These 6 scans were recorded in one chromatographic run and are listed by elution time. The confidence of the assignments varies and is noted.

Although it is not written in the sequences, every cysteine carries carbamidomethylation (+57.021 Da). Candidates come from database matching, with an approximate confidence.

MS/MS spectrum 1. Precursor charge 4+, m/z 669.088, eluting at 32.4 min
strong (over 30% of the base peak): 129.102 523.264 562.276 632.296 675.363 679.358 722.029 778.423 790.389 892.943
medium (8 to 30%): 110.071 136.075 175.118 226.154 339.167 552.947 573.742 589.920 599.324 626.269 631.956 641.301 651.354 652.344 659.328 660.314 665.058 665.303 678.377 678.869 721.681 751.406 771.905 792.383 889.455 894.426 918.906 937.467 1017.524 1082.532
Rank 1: PKPAPSPKTEPPQGEDQVDICNLR
Assignment confidence: 0.90
Next best: none
Elemental formula: C114H185N33O39S
Theoretical neutral mass: 2672.3228 Da
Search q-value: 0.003
Protein's organism: Homo sapiens
Fragment ions: 790.389 -> y6 | 892.943 -> b17^2 | 562.276 -> y4 | 675.363 -> y5 | 889.455 -> y7 | 226.154 -> b2 | 175.118 -> y1 | 552.947 -> b16^3 | 678.377 -> b13^2 | 1017.524 -> y8

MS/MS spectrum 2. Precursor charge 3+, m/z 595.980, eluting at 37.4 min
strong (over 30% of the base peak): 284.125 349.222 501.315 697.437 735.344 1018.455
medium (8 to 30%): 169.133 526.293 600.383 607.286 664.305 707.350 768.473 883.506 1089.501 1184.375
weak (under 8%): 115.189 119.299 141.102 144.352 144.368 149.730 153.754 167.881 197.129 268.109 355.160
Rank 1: YRATDGAPADAPVGVLGR
Assignment confidence: 0.90
Next best: none
Elemental formula: C77H124N24O25
Theoretical neutral mass: 1784.9169 Da
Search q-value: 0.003
Protein's organism: Homo sapiens
Fragment ions: 735.344 -> b7 | 697.437 -> y7 | 501.315 -> y5 | 284.125 -> internal PAD | 1018.455 -> b10 | 349.222 -> y7^2 | 707.350 -> a7 | 1089.501 -> b11 | 883.506 -> y9 | 600.383 -> y6 | 169.133 -> internal PV-CO | 607.286 -> b5 | 664.305 -> b6 | 768.473 -> y8 | 526.293 -> y11^2 | 197.129 -> internal PV | 355.160 -> internal APAD

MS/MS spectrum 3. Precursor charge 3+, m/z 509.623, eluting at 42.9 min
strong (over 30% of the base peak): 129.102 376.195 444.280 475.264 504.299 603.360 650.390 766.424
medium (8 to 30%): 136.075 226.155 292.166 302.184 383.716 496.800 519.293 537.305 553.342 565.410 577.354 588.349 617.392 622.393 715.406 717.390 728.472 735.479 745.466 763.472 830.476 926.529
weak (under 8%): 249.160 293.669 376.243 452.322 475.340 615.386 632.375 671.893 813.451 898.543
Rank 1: PSAAELKLEALTQR
Assignment confidence: 0.80
Next best: none
Fragment ions: 715.406 -> y13^2 | 830.476 -> y7 | 717.390 -> y6 | 588.349 -> y5 | 813.451 -> y7-NH3 | 671.893 -> y12^2

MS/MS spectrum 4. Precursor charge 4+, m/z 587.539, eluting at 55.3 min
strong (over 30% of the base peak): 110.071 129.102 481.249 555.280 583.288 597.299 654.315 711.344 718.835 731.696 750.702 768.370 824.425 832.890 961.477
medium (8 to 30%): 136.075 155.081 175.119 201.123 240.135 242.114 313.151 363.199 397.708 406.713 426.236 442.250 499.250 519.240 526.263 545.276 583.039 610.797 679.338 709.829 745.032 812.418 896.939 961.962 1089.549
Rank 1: PGSALEKEVESMGAHLNAYSTR
Assignment confidence: 0.99
Next best: none
Elemental formula: C99H159N29O35S
Theoretical neutral mass: 2346.1274 Da
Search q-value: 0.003
Protein's organism: Homo sapiens
Fragment ions: 711.344 -> y6 | 750.702 -> y21^3 | 824.425 -> y7 | 654.315 -> y12^2 | 718.835 -> y13^2 | 768.370 -> y14^2 | 481.249 -> y8^2 | 597.299 -> y5 | 832.890 -> y15^2 | 110.071 -> H immonium | 583.288 -> parent-NH3^4 | 555.280 -> b6 | 731.696 -> y20^3 | 406.713 -> b8^2 | 526.263 -> y4 | 545.276 -> y10^2 | 610.797 -> y11^2 | 313.151 -> b4 | 709.829 -> y13-H2O^2 | 155.081 -> b2 | 896.939 -> y16^2 | 1089.549 -> y10 | 426.236 -> b5 | 242.114 -> b3 | 397.708 -> b8-H2O^2 | 136.075 -> Y immonium | 583.039 -> parent-H2O^4 | 812.418 -> b8 | 363.199 -> y3 | 175.119 -> y1

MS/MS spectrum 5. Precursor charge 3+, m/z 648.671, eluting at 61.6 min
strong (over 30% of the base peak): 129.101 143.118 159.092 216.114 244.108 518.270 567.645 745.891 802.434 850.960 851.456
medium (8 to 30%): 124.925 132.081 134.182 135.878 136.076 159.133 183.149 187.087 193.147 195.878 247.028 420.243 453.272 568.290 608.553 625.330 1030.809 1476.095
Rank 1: GWPLELLCEKSIGTANR
Assignment confidence: 0.90
Next best: none
Elemental formula: C85H138N24O26S
Theoretical neutral mass: 1942.9935 Da
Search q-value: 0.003
Protein's organism: Homo sapiens
Fragment ions: 851.456 -> y15^2 iso1 | 850.960 -> y15^2 | 745.891 -> y13^2 | 567.645 -> y15^3 | 802.434 -> y14^2 | 216.114 -> a2 | 518.270 -> y5 | 159.092 -> W immonium | 244.108 -> b2 | 568.290 -> y10^2 | 453.272 -> internal PLEL

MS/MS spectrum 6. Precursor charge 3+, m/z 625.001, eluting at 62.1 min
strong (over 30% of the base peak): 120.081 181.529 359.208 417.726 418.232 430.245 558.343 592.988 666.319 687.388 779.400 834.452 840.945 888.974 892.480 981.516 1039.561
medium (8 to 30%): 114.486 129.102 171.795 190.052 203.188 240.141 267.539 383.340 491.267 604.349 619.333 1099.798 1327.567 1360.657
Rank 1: PPLQDDLLFFEKAPSR
Assignment confidence: 0.99
Next best: none
Elemental formula: C87H133N21O25
Theoretical neutral mass: 1871.9781 Da
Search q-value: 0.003
Protein's organism: Homo sapiens
Fragment ions: 120.081 -> F immonium | 430.245 -> y4 | 892.480 -> b8 | 558.343 -> y5 | 687.388 -> y6 | 834.452 -> y7 | 779.400 -> b7 | 1039.561 -> b9 | 359.208 -> y3 | 666.319 -> b6 | 981.516 -> y8 | 417.726 -> y7^2 | 840.945 -> b15-H2O^2 | 604.349 -> y10^2 | 619.333 -> parent-NH3^3 | 491.267 -> y8^2

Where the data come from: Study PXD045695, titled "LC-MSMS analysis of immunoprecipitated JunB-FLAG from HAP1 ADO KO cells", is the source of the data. The biological source of the sample is Homo sapiens. Flag-Trap immunoprecipitation of JUNB-FLAG, on-bead reduction (DTT), alkylation (chloroacetamide), overnight Arg-C digestion, C18 desalting; nanoLC (Ultimate 3000, EASY-spray) coupled to Orbitrap Eclipse, label-free DDA. Run on Orbitrap Eclipse, fragmented with HCD.